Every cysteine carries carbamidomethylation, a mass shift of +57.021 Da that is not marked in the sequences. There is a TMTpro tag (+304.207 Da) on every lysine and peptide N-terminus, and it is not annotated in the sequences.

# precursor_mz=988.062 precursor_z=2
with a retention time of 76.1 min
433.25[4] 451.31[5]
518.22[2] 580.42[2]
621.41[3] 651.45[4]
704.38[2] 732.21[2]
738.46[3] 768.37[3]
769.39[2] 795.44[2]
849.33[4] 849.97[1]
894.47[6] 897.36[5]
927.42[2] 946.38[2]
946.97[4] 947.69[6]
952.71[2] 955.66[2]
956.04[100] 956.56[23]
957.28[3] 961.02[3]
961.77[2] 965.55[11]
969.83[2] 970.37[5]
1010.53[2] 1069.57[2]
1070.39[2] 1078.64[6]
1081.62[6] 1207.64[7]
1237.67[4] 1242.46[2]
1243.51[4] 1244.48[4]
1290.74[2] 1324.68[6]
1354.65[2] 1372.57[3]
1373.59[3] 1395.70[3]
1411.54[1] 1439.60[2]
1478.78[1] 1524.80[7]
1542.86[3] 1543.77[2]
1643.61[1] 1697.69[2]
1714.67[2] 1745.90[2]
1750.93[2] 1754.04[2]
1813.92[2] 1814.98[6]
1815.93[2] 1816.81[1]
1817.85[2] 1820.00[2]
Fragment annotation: [(451.31, "y1"), (621.41, "y3"), (768.37, "y4"), (897.36, "y5"), (1010.53, "y6"), (1081.62, "y7"), (1237.67, "y9"), (1324.68, "y10"), (1395.70, "y11"), (1542.86, "y12"), (580.42, "b2"), (651.45, "b3"), (738.46, "b4"), (795.44, "b5"), (894.47, "b6"), (965.55, "b7"), (1078.64, "b8"), (1207.64, "b9"), (1354.65, "b10"), (769.39, "y4 iso1"), (1543.77, "y12 iso1")]
Sequence: QFASGVALEM[+15.9949]GLK (confidence 0.99)
Calculated monoisotopic mass: 1974.1105 Da | Matched intensity: 27% | Protein's organism: Streptomyces formicae | Observed mass: 1974.109 Da | Order not fixed by the main ion series: G11-L12

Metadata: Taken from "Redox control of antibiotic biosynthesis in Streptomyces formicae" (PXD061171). Species sampled: Streptomyces formicae. Sample details: material: whole-cell biomass; medium: SFM agar; time: 5 days growth. Enzyme: trypsin. Instrument used: Orbitrap Eclipse. Fragmentation used: CID. MS2 resolution: low (0.5 m/z tolerance).